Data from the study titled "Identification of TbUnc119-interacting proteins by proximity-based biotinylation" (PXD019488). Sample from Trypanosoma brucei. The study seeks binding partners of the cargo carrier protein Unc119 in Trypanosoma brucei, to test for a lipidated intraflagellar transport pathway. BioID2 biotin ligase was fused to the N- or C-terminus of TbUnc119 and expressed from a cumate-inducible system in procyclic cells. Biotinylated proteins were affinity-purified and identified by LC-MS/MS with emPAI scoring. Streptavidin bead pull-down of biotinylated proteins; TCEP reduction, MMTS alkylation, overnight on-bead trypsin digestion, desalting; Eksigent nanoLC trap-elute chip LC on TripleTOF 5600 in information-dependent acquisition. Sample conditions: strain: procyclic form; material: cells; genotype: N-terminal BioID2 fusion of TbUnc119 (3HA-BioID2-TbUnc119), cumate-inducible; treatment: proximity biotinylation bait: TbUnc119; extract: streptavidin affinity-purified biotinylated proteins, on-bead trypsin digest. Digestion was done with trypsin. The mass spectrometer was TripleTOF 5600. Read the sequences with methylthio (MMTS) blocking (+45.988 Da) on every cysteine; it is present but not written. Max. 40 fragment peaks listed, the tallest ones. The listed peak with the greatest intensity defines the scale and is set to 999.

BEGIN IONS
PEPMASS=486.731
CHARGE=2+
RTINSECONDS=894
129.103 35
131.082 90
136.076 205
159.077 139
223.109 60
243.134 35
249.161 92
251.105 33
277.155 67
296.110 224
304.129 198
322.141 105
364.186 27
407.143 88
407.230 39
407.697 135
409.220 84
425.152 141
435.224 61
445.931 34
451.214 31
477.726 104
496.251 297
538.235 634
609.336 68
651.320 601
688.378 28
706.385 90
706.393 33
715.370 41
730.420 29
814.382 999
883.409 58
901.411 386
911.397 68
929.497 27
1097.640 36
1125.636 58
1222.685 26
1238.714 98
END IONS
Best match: ASYLLECK
Confidence: 99%
Matched intensity: 82%
Bond coverage: 6 of 7
Protein's organism: Trypanosoma brucei
Neutral mass: 971.447 Da
Order not fixed by the main ion series: C7-K8
Fragment assignments: 296.110 is y2, 425.152 is y3, 538.235 is y4, 651.320 is y5, 814.382 is y6, 407.697 is y6^2+, 901.411 is y7, 451.214 is y7^2+, 159.077 is b2, 322.141 is b3, 435.224 is b4, 129.103 is y1-H2O, 407.143 is y3-H2O, 883.409 is y7-H2O, 304.129 is b3-H2O, 131.082 is a2, 407.230 is a4, 477.726 is p-H2O^2+, 223.109 is int SY-CO, 243.134 is int LE, 249.161 is int YL-CO, 251.105 is int SY, 277.155 is int YL, 364.186 is int SYL, 136.076 is imm(Y)